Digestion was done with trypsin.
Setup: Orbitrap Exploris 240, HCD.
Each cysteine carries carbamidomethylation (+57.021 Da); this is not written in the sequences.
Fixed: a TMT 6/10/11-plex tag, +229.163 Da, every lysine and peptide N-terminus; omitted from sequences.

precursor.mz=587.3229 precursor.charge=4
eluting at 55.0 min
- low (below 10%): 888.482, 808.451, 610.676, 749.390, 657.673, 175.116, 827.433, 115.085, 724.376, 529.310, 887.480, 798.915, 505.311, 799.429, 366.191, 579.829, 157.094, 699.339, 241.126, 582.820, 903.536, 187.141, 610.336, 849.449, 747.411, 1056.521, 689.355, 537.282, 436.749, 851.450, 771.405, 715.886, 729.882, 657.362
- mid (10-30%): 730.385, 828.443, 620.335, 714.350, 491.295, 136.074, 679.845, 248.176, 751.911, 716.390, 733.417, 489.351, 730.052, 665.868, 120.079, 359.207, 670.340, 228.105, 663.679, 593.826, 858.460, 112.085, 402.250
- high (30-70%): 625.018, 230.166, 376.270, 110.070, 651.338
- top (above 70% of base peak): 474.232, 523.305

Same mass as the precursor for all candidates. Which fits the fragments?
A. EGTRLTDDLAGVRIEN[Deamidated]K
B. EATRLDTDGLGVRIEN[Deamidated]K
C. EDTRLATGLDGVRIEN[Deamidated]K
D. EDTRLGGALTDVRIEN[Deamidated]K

EDTRLATGLDGVRIEN[Deamidated]K (C). Matched fragment ions of the b and y series: 9 for A, 10 for B, 17 for C and 11 for D.

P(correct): 0.99
Assigned peaks: [(376.270, "y1"), (491.295, "y2"), (620.335, "y3"), (733.417, "y4"), (523.305, "y7²⁺"), (665.868, "y10²⁺"), (716.390, "y11²⁺"), (751.911, "y12²⁺"), (808.451, "y13²⁺"), (625.018, "y15³⁺"), (359.207, "b1"), (474.232, "b2"), (366.191, "b4²⁺"), (537.282, "b8²⁺"), (593.826, "b9²⁺"), (651.338, "b10²⁺"), (679.845, "b11²⁺"), (657.673, "b16³⁺"), (436.749, "y5-NH3²⁺"), (657.362, "y10-NH3²⁺"), (714.350, "b4-NH3"), (827.433, "b5-NH3"), (798.915, "b13-NH3²⁺"), (582.820, "p-H2O⁴⁺"), (157.094, "int(GV)"), (112.085, "imm. R-NH3"), (230.166, "whole tag")]